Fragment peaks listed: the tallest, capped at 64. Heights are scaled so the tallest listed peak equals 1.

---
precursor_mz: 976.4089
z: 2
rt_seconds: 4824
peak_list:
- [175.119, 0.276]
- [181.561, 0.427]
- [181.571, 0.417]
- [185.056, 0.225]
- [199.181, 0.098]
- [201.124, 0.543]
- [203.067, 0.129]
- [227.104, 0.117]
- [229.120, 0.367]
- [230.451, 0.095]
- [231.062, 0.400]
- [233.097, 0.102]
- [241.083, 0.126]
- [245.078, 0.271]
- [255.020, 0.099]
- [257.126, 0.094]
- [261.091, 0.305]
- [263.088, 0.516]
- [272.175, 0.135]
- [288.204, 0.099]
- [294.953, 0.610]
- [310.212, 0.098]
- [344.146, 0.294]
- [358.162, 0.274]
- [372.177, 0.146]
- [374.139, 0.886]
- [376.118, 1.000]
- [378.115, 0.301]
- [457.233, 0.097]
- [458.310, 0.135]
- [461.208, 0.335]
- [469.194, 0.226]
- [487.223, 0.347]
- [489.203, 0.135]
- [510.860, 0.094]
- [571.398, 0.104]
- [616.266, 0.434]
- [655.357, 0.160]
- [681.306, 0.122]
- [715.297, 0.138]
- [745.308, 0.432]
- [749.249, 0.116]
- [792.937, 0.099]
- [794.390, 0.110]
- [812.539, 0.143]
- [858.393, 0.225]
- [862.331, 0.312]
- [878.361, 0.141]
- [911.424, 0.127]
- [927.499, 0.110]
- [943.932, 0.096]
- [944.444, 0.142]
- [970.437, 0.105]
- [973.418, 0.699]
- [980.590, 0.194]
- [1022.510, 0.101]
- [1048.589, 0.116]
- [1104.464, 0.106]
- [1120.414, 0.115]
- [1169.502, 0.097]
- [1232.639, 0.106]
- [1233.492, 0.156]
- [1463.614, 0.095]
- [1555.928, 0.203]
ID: MEDLPEM(+15.99)IEELDIDDE (confidence 99%)
Elemental formula: C80H126N16O36S2; Share of listed intensity explained: 45%; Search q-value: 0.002; Species: Saccharomyces cerevisiae; Measured neutral mass: 1950.803 Da; Stretches of unproven order: M1-E2, P5-E6, I8-E9, E10-I13, D15-E16
Fragment assignments: y2+ +DE (263.088) | y3+ +D (378.115) | y12+ (1463.614) | b2+ +ME (261.091) | b3+ +D (376.118) | b4+ +L (489.203) | b6+ +PE (715.297) | b7+ +M(+15.99) (862.331) | b9+ +IE (1104.464) | y2-H2O+ (245.078) | b8-CH4SO+ (911.424) | b10-CH4SO+ (1169.502) | a2+ (233.097) | a4+ (461.208) | internal DID (344.146) | internal EDL (358.162) | internal IEE (372.177) | internal PEM(+15.99) (374.139) | internal LDID (457.233) | internal LPEM(+15.99) (487.223) | internal PEM(+15.99)IE (616.266) | internal PEM(+15.99)IEE (745.308)

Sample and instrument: Sample origin: Saccharomyces cerevisiae. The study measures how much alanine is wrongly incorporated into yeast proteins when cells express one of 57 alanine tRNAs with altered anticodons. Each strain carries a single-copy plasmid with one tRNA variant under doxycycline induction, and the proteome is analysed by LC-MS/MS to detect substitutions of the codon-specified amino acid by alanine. The digesting enzyme was trypsin. Fragmentation was carried out by HCD, with Orbitrap Eclipse as the instrument.